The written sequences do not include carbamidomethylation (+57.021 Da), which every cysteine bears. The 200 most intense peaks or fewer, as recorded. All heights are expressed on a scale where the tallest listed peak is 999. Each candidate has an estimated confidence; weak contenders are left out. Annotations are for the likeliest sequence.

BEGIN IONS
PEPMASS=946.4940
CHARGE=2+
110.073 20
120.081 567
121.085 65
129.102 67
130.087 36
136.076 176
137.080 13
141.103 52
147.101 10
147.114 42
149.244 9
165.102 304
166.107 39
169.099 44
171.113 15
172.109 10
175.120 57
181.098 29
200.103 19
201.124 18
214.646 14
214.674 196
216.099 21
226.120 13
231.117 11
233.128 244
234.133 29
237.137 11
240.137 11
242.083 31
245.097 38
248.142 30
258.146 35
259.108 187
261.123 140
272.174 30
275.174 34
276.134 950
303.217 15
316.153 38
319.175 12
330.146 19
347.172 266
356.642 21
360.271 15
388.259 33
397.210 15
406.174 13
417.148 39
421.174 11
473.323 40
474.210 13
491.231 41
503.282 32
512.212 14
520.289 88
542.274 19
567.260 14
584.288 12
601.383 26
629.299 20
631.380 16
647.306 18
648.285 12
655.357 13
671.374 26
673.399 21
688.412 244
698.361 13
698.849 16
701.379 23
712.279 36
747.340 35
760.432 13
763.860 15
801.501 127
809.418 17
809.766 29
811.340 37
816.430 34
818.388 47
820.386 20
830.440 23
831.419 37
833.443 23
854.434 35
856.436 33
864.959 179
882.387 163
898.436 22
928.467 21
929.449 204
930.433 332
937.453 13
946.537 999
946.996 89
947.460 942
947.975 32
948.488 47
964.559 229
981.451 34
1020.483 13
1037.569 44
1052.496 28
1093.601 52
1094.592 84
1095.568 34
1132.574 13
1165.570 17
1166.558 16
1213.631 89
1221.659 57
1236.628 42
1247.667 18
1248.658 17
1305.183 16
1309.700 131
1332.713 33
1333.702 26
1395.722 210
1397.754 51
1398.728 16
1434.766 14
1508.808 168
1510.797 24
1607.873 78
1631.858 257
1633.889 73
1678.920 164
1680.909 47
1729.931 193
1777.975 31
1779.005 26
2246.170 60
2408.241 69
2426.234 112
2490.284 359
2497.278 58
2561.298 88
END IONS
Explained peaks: y1 +K 147.114, y2 +Q 275.174, y3 +I 388.259, y4 +D 503.282, y5 +K 631.380, y6 +E 760.432, y11 1332.713, y14 +PTT 1631.858, y14^2 816.430, y15^2 +P 864.959, b2 +YP 261.123, b6 647.306, b10 1132.574, b14^2 809.418, y1-18 129.102, y1-17 130.087, y2-17 258.146, y15-17^2 856.436, b6-18 629.299, a2 233.128, int. PPTT 397.210, immonium F 120.081, immonium Y 136.076, immonium F iso1 121.085, immonium Y iso1 137.080, a2 iso1 234.133
Potential peptides:
* YPPTTSPFQIEKDIQK	0.99
Mods: none; Mass error: +0.4 ppm; Intensity explained: 19%; Bond coverage: 10 of 15; From protein: Glutathione peroxidase (LOC100823240, I1H099); Protein positions: 207-222; Stretches of unproven order: P3-T5, P7-I10

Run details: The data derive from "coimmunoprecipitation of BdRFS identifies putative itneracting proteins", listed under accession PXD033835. Species sampled: Brachypodium distachyon. Conditions of this sample: material: leaf; health: healthy; extract: co-immunoprecipitation eluate, in-gel trypsin digest. Enzymatic digestion was performed using trypsin. Measurements were performed with Q Exactive HF as the instrument. Fragment m/z values are singly charged equivalents where a charge could be assigned, and as recorded otherwise.